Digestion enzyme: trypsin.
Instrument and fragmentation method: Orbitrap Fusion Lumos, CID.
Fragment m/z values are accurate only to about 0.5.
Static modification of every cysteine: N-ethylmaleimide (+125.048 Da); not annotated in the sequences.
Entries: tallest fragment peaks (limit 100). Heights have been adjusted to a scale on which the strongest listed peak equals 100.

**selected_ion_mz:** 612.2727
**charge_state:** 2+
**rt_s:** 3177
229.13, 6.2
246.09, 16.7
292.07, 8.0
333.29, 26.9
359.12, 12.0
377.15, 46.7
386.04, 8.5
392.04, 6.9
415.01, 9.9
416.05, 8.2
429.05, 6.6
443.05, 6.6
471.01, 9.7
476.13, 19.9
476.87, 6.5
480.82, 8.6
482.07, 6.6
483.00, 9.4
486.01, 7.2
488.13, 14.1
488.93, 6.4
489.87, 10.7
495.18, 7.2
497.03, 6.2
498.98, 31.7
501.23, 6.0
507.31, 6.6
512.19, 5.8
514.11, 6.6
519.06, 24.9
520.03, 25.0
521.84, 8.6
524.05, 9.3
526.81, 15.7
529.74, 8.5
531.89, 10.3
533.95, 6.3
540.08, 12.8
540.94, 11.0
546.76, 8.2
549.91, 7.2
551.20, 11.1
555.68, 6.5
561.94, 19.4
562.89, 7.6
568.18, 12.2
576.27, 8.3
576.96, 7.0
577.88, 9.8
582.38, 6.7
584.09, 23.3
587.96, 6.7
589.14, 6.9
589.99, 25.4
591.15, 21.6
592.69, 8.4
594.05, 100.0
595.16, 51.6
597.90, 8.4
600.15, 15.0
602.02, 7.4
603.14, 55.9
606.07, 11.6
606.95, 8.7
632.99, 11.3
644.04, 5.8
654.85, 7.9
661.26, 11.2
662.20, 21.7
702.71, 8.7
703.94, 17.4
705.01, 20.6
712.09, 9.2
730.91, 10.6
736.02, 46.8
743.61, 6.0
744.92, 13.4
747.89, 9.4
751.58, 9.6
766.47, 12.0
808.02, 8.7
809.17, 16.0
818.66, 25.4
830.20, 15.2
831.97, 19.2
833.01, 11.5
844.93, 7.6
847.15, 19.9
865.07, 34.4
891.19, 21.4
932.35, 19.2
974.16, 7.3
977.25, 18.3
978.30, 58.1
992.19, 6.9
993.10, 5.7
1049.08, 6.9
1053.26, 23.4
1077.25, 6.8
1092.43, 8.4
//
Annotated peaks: 978.30: y8; 603.14: prec-18^2+; 736.02: y6; 377.15: y3; 865.07: y7; 476.13: y4; 847.15: b7; 246.09: b2; 830.20: b7-17; 600.15: b5-17; 488.13: b4; 359.12: b3; 471.01: b4-17; 1092.43: y9; 546.76: y9^2+; 1049.08: b9
Top hit: MNLEEMVSDR
Estimated confidence: very high
Other contenders: none close
Modified residues: none | Chemical formula: C48H82N14O19S2 | Share of listed intensity explained: 26% | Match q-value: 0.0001 | Neutral mass: 1222.531 Da | Order not shown by the fragments: E5-M6, S8-D9